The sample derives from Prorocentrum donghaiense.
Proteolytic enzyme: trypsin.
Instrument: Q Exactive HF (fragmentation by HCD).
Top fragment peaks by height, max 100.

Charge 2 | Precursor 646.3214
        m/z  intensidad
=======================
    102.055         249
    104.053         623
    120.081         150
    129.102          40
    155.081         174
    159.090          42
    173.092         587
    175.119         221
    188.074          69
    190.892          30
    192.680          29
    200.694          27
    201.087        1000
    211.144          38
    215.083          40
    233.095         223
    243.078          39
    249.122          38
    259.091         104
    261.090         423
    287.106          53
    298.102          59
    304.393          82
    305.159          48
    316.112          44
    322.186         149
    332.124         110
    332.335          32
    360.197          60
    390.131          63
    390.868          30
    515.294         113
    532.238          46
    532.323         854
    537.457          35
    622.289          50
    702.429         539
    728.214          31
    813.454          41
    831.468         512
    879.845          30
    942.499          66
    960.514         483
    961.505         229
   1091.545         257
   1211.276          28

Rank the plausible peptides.
AEMEEGLPLFR
Posterior probability: 0.99
Alternatives: nothing close

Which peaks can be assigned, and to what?
102.055 -> imm E, 104.053 -> imm M, 120.081 -> imm F, 173.092 -> a_2, 175.119 -> y_1, 201.087 -> b_2, 211.144 -> int(LP), 233.095 -> int(EM-CO), 243.078 -> int(EM-H2O), 259.091 -> int(EE), 261.090 -> int(EM), 298.102 -> int(EEG-H2O), 305.159 -> y_2-NH3, 316.112 -> int(EEG), 322.186 -> y_2, 332.124 -> b_3, 390.131 -> int(EME), 515.294 -> y_4-NH3, 532.323 -> y_4, 702.429 -> y_6, 813.454 -> y_7-H2O, 831.468 -> y_7, 942.499 -> y_8-H2O, 960.514 -> y_8, 1091.545 -> y_9

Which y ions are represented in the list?
y1, y2, y4, y6, y7, y8 and y9.

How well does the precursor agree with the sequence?
We calculate m/z 646.3212, so the error is +0.3 ppm.

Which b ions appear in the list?
b2 and b3.

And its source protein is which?
Thioredoxin domain-containing protein (PCOR1329_LOCUS43495, A0ABN9TYD9, Prorocentrum cordatum), residues 167 to 177.